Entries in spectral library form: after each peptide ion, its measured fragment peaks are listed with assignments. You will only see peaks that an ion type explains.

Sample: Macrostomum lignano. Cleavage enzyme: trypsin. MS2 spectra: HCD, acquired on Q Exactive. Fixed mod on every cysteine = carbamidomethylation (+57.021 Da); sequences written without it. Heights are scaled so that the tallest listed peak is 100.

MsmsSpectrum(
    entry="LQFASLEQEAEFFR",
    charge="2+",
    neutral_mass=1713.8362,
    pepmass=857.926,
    ions={101.071: (11, "immonium Q"), 102.055: (7, "immonium E"), 120.081: (33, "immonium F"), 173.128: (5, "internal-SL-CO"), 175.119: (23, "y1"), 191.118: (7, "internal-FA-CO"), 201.123: (11, "internal-SL"), 215.139: (6, "internal-LE-CO"), 219.113: (10, "internal-FA"), 225.123: (29, "b2-NH3"), 240.098: (5, "internal-EQ-H2O"), 242.150: (100, "b2"), 243.134: (5, "internal-LE"), 248.139: (5, "internal-QF-CO"), 258.108: (5, "internal-EQ"), 276.134: (11, "internal-QF"), 277.117: (3, "internal-EF"), 288.134: (7, "internal-FAS-H2O"), 306.144: (7, "internal-FAS"), 322.187: (8, "y2"), 347.170: (8, "internal-QFA"), 389.218: (20, "b3"), 469.255: (11, "y3"), 598.298: (7, "y4"), 669.336: (19, "y5"), 798.378: (13, "y6"), 909.413: (4, "y7-NH3"), 926.434: (28, "y7"), 1037.469: (6, "y8-H2O"), 1055.478: (38, "y8"), 1168.562: (17, "y9"), 1255.593: (37, "y10"), 1326.631: (27, "y11"), 1473.698: (43, "y12")}
)
Posterior probability: 99%

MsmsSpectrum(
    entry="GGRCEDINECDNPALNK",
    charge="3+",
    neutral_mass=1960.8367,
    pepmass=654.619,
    ions={102.055: (19, "immonium E"), 129.102: (65, "y1-H2O"), 130.086: (24, "y1-NH3"), 133.043: (30, "immonium C(cam)"), 147.113: (34, "y1"), 244.129: (10, "y2-NH3"), 261.156: (64, "y2"), 271.151: (6, "b3"), 271.668: (13, "y5 2+"), 282.181: (9, "internal-PAL"), 338.129: (18, "b6 2+"), 374.240: (33, "y3"), 390.107: (9, "internal-CDN"), 396.224: (14, "internal-NPAL"), 398.168: (9, "internal-DNPA"), 445.277: (9, "y4"), 516.213: (10, "b9 2+"), 542.330: (60, "y5"), 560.225: (13, "b5"), 656.373: (18, "y6"), 657.240: (9, "b6-H2O"), 675.252: (100, "b6"), 771.399: (21, "y7"), 788.336: (28, "b7"), 902.379: (19, "b8"), 931.432: (18, "y8"), 1031.421: (10, "b9"), 1060.476: (8, "y9")}
)
Posterior probability: 99%

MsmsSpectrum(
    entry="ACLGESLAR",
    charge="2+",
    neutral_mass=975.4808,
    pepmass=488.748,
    ions={102.056: (14, "immonium E"), 112.087: (7, "immonium R-NH3"), 133.043: (10, "immonium C(cam)"), 158.093: (14, "y1-NH3"), 175.119: (70, "y1"), 204.081: (26, "a2"), 229.130: (11, "y2-NH3"), 232.075: (63, "b2"), 246.156: (6, "y2"), 446.272: (23, "y4"), 575.316: (10, "y5"), 632.337: (100, "y6"), 745.421: (90, "y7")}
)
Posterior probability: 99%

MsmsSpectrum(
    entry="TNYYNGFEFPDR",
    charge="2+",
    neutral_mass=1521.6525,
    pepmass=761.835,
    ions={102.055: (8, "immonium E"), 120.081: (33, "immonium F"), 136.076: (68, "immonium Y"), 172.072: (8, "internal-NG"), 175.119: (52, "y1"), 188.103: (8, "a2"), 198.087: (5, "b2-H2O"), 199.071: (9, "b2-NH3"), 213.087: (5, "internal-PD"), 216.098: (100, "b2"), 250.118: (7, "internal-NY-CO"), 278.114: (6, "internal-NY"), 334.139: (12, "internal-GFE"), 361.151: (6, "b3-H2O"), 370.173: (15, "y3-NH3"), 379.161: (27, "b3"), 387.199: (30, "y3"), 534.268: (29, "y4"), 663.311: (17, "y5"), 810.377: (10, "y6"), 867.401: (32, "y7"), 964.418: (10, "y8-NH3"), 981.445: (41, "y8"), 1127.482: (6, "y9-NH3"), 1144.507: (36, "y9"), 1307.571: (20, "y10")}
)
Posterior probability: 99%